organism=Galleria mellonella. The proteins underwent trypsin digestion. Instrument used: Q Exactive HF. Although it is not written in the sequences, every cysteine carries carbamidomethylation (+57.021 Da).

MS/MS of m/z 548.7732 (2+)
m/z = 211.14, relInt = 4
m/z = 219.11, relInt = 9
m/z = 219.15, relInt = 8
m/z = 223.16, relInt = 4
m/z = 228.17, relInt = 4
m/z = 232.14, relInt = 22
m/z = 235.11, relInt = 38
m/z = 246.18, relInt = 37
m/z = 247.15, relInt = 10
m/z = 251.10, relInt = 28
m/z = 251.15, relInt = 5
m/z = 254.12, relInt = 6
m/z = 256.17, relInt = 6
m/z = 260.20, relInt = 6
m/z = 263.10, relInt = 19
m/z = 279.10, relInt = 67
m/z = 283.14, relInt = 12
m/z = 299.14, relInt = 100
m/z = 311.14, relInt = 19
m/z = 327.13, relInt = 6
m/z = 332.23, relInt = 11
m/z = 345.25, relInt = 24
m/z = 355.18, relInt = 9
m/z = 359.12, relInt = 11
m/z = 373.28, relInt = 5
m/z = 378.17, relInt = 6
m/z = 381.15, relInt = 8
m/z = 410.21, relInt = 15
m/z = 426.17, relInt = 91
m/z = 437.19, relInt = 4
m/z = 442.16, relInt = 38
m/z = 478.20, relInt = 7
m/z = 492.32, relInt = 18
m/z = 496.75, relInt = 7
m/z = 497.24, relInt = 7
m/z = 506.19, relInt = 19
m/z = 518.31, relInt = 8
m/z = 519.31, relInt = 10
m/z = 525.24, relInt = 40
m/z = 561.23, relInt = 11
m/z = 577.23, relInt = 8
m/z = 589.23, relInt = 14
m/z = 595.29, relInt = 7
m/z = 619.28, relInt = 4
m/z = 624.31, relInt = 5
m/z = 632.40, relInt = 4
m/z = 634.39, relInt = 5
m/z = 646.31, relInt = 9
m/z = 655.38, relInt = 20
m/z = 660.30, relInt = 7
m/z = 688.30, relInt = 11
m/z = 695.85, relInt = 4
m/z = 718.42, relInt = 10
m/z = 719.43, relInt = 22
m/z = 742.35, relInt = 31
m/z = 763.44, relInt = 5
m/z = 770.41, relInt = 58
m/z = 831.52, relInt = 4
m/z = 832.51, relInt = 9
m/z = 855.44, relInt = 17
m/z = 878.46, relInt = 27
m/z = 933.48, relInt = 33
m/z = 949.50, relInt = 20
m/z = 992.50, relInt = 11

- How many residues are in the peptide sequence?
  It contains 8 residues.

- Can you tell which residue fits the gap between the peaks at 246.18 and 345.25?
  The step is 99.07; valine (V) has residue mass 99.07 and matches it.

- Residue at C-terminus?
  It is lysine (K).

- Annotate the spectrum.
  299.14 a2, 426.17 internal-DYF, 770.41 y6, 525.24 internal-DYFV, 442.16 b3, 246.18 y2, 933.48 y7, 345.25 y3, 655.38 y5, 492.32 y4, 410.21 internal-YFV, 589.23 internal-YDYF, 327.13 b2, 228.17 y2-H2O

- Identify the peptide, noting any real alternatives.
  YYDYFVVK, probability 0.99